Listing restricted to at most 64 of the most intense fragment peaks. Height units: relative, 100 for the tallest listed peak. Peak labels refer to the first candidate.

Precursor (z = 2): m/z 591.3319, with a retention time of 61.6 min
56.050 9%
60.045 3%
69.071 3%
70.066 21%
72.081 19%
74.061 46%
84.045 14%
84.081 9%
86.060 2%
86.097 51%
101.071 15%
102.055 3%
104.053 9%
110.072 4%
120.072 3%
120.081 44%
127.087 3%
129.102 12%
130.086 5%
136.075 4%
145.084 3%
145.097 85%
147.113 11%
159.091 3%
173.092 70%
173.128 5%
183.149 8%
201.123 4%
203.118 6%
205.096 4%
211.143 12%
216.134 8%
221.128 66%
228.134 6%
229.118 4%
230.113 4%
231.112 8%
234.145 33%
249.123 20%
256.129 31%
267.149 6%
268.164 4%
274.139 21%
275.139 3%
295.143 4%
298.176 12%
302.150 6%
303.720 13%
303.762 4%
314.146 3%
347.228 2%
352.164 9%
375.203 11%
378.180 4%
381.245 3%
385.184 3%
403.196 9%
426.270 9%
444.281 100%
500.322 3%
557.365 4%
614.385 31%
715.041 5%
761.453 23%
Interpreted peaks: immonium S at 60.045 | immonium P at 70.066 | a1 at 74.061 | immonium K-NH3 at 84.081 | immonium L/I at 86.097 | immonium F at 120.081 | y1-H2O at 129.102 | y1-NH3 at 130.086 | a2 at 145.097 | y1 at 147.113 | b2 at 173.092 | int LS-CO at 173.128 | int LP-CO at 183.149 | int LS at 201.123 | int FG at 205.096 | int LP at 211.143 | y2-H2O at 216.134 | int TF-CO at 221.128 | int TF-H2O at 231.112 | y2 at 234.145 | int TF at 249.123 | b3-H2O at 256.129 | int FF-CO at 267.149 | int GLP at 268.164 | b3 at 274.139 | int FF at 295.143 | int PLS at 298.176 | y3 at 347.228 | int FFG at 352.164 | b4-H2O at 403.196 | y4-H2O at 426.270 | y4 at 444.281 | y5 at 557.365 | y6 at 614.385 | y7 at 761.453
Call: TATFFGLPLSK - firm, 99%
Monoisotopic mass: 1180.6492 Da
Mass error: +0.0 ppm
Taxon: Fructobacillus tropaeoli

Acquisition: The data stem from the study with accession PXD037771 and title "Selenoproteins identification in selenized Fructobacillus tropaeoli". organism=Fructobacillus tropaeoli. Conditions of this sample: strain: CRL 2034; material: cell-free extract; medium: MRSf; time: 24 h growth; extract: size-exclusion chromatography selenium peak fraction, trypsin digest. Proteins were digested with trypsin. The instrument was Q Exactive HF, and the fragmentation method was HCD.